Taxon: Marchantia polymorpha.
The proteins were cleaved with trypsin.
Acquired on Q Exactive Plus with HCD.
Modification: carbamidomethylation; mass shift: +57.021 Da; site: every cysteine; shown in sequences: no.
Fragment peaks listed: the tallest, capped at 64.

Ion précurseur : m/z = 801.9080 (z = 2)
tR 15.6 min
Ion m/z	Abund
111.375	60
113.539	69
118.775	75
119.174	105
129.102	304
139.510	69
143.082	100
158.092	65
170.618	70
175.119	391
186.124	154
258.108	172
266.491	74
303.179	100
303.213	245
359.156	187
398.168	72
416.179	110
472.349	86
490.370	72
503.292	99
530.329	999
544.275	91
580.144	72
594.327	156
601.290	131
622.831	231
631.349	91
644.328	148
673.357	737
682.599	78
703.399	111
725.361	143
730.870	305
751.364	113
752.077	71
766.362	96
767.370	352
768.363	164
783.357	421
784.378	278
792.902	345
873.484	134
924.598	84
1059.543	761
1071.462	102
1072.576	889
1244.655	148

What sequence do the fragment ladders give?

The neutral mass is 1601.801 Da for the 2+ precursor at m/z 801.9080.

The y series goes from the C-terminus, and its starting value is water plus a proton (19.018):
y1 175.119: +156.101 = R
y2 303.213: +128.094 = K
y4 503.292: +200.079 = possibly A + E (order not shown)
y5 631.349: +128.057 = Q
y7 873.484: +242.135 = possibly E + L/I, or K + N (order not shown)
y9 1059.543: +186.059 = possibly A + D, or E + G (order not shown)
y11 1244.655: +185.112 = possibly G + K (order not shown)
Beyond the last y ion, up to the whole peptide (MH+): 358.15 = unidentified residues

The b ladder begins at 1.007 (a proton) and is read from the N-terminus:
b2 143.082: +142.075 = a gap consistent with A + A
b3 258.108: +115.026 = D
b4 359.156: +101.048 = T
b5 416.179: +57.023 = G
b6 544.275: +128.096 = K
b7 601.290: +57.015 = G

Between the cleavages of b 601.290 and y 873.484, by the precursor mass: 129.04 = E

The steps fix [gap 142.075]DTGKGE[gap 242.135]Q[gap 200.079]KR, where a mass stands for residues that they leave open.

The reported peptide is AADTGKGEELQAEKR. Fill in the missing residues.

142.075: AA, 142.074 by calculation
242.135: EL, 242.127 by calculation
200.079: AE, 200.080 by calculation
Whole peptide: calculated 1601.801 Da, measured 1601.801.

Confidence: almost certain
Marked peaks: 143.082 -> b2 | 158.092 -> y1-NH3 | 175.119 -> y1 | 186.124 -> int(GK) | 258.108 -> b3 | 303.213 -> y2 | 359.156 -> b4 | 398.168 -> b5-H2O | 416.179 -> b5 | 503.292 -> y4 | 544.275 -> b6 | 594.327 -> y10^2 | 601.290 -> b7 | 622.831 -> y11^2 | 631.349 -> y5 | 673.357 -> y12^2 | 730.870 -> y13^2 | 792.902 -> p-H2O^2 | 873.484 -> y7 | 1059.543 -> y9 | 1244.655 -> y11